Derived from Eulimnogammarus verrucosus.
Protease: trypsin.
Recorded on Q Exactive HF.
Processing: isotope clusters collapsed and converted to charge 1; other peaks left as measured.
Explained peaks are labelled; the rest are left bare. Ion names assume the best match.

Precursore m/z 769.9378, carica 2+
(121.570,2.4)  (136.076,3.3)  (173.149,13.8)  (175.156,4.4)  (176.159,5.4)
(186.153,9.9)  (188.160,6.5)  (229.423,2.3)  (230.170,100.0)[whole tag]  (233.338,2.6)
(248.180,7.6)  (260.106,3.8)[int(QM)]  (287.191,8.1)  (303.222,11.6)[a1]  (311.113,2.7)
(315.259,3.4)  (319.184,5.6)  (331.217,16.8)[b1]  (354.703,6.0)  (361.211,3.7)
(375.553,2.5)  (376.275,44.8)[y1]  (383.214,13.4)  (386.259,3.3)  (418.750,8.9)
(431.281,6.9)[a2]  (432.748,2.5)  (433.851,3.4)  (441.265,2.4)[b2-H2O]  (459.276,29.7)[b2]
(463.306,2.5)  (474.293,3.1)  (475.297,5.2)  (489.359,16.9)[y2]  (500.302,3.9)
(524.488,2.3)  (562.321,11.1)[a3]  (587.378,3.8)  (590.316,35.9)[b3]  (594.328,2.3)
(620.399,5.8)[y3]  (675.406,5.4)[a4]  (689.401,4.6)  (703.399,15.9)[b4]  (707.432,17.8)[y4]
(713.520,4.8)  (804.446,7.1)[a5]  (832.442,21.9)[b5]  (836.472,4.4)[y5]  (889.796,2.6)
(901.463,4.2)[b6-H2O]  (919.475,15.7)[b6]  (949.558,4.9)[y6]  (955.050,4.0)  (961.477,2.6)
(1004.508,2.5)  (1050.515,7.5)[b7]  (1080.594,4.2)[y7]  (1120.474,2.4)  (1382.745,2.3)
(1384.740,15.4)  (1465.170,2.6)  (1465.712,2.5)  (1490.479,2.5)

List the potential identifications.
[TMT6plex]-TQMLESMIK[TMT6plex] 0.99